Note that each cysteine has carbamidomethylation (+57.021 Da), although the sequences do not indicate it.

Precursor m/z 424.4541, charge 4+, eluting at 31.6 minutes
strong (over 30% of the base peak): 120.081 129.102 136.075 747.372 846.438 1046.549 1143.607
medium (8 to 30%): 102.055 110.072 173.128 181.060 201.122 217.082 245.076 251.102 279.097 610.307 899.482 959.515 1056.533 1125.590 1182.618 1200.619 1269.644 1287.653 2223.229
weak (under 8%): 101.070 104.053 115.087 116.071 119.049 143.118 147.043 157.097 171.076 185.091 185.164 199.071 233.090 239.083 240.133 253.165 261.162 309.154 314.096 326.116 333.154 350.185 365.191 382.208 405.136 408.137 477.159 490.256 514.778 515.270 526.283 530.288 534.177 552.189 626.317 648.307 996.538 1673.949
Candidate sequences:
1) YDESGPSIVHRKCF (0.99)
PTMs: only the fixed ones; Chemical formula: C74H111N21O23S; Measured neutral mass: 1693.787 Da
Marked peaks: 102.055 immonium E, 110.072 immonium H, 120.081 immonium F, 136.075 immonium Y, 157.097 PS-CO internal, 173.128 SI-CO internal, 185.091 PS internal, 199.071 ES-H2O internal, 201.122 SI internal, 217.082 ES internal, 245.076 DE internal, 251.102 a2, 279.097 b2, 326.116 y2, 408.137 b3, 477.159 b4-H2O, 514.778 y8-H2O++, 515.270 y8-NH3++, 534.177 b5-H2O, 552.189 b5, 610.307 y4, 747.372 y5, 846.438 y6, 959.515 y7, 1046.549 y8, 1125.590 y9-H2O, 1143.607 y9, 1182.618 y10-H2O, 1200.619 y10, 1269.644 y11-H2O, 1287.653 y11

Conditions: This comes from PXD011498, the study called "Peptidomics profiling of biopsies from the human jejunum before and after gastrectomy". The sample material stems from Homo sapiens. Experimental condition: material: jejunum biopsy tissue; extract: peptides, guanidine HCl homogenate, acetonitrile precipitation, HLB solid phase extraction, reduced and alkylated. Peptides analyzed as is, no protease digest. Spectra were acquired on Q Exactive.